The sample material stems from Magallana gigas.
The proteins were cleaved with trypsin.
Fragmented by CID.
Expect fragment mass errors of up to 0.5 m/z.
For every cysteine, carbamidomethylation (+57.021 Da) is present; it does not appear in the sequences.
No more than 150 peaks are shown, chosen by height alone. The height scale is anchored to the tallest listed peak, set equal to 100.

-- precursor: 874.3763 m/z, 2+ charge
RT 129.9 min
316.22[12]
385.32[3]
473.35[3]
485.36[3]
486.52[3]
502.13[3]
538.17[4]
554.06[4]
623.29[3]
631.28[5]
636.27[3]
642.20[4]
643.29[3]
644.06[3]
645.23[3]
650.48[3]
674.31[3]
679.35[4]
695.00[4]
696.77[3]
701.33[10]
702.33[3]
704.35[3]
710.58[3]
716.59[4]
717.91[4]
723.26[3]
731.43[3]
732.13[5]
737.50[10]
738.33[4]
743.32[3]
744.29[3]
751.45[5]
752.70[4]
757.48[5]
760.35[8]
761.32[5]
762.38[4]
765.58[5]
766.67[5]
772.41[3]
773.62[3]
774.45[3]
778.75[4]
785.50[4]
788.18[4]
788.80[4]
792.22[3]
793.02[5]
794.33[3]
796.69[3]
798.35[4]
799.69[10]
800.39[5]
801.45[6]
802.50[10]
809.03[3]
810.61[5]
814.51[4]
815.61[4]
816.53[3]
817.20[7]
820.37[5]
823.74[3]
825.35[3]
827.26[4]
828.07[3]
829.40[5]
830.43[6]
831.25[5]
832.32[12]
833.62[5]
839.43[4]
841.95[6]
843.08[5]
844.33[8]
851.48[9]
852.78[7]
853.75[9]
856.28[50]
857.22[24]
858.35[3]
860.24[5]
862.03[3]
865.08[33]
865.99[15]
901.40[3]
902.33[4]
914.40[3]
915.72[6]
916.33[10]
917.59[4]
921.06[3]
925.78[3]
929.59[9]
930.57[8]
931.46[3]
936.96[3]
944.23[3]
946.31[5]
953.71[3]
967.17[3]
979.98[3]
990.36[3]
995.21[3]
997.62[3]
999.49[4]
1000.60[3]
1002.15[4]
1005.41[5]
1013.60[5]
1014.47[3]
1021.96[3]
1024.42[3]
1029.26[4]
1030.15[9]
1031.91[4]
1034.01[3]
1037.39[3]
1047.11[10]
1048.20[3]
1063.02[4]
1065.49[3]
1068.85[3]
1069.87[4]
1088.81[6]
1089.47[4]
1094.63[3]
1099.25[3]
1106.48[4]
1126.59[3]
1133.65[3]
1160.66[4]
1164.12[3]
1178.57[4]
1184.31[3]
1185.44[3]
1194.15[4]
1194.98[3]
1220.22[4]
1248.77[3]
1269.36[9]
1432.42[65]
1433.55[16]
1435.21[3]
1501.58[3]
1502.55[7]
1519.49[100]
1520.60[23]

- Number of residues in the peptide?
  14 residues in total.

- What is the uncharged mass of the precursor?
  1746.738 Da, which is the difference m/z − 1.00728 multiplied by 2.

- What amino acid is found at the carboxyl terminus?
  L/I = leucine or isoleucine.

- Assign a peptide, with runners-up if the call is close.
  #1 VPDQNFMNCYYSPL, very strong

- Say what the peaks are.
  * 316.22 = y3
* 642.20 = y5
* 701.33 = b6
* 702.33 = b6 13C
* 802.50 = y6
* 832.32 = b7
* 865.08 = parent-H2O++
* 916.33 = y7
* 946.31 = b8
* 1047.11 = y8
* 1048.20 = y8 13C
* 1106.48 = b9
* 1269.36 = b10
* 1432.42 = b11
* 1433.55 = b11 13C
* 1501.58 = b12-H2O
* 1502.55 = b12-NH3
* 1519.49 = b12
* 1520.60 = b12 13C

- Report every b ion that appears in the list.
  b6, b7, b8, b9, b10, b11 and b12.

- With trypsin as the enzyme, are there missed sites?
  None present.

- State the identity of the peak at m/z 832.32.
  m/z 832.32 corresponds to b7, i.e. the first 7 residues (VPDQNFM), charge 1+.